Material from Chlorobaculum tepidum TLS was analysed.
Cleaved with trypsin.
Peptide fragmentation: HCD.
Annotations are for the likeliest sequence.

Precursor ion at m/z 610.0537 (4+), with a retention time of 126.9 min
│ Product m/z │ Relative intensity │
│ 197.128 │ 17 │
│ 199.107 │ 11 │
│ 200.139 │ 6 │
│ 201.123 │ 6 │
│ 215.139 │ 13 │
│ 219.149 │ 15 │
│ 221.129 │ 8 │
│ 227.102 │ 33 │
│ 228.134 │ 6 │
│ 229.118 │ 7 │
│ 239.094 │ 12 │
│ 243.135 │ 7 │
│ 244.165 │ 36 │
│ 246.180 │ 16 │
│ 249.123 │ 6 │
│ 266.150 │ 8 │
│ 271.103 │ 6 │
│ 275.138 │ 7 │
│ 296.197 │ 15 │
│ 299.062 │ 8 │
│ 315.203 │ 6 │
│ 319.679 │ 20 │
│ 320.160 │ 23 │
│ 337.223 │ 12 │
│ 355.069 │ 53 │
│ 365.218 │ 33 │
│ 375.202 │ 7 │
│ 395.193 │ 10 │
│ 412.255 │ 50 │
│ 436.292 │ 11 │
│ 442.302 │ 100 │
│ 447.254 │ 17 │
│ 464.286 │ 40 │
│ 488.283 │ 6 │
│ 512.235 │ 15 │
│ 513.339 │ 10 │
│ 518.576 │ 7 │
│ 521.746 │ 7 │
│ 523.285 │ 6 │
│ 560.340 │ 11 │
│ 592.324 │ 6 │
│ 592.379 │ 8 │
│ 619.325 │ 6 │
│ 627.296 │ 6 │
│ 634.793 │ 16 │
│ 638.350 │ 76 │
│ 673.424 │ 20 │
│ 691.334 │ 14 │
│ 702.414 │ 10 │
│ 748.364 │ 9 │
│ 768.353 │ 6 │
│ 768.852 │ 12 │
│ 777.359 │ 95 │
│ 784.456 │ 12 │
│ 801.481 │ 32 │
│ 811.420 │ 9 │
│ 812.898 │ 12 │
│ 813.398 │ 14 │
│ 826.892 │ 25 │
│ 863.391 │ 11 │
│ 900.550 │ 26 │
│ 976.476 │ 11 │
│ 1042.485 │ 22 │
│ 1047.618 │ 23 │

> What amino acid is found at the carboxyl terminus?
K, lysine.

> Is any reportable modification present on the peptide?
No, nothing to report.

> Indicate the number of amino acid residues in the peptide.
Peptide length = 21 residues.

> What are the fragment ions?
244.165 y2 +PK; 315.203 y3 +A; 412.255 y4 +P; 638.350 y6 +PE; 319.679 y6++; 1042.485 b8; 521.746 b8++; 634.793 b10++ +PE; 691.334 b11++ +L; 518.576 b13+++ +GD; 826.892 b14++ +V; 523.285 y5-H2O; 768.353 b13-H2O++; 768.852 b13-NH3++; 266.150 internal-PAP; 395.193 internal-PEPA; 512.235 internal-PELGD

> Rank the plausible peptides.
KFNSHYQHPELGDVFPEPAPK
Confidence in the match: 98%
Other contenders: none in contention
Apparently also in the isolation window: TAFVQLLTAQK (2+, m/z 610.36): 320.160 b3; 447.254 y4; 560.340 y5; 673.424 y6; 801.481 y7; 900.550 y8; 1047.618 y9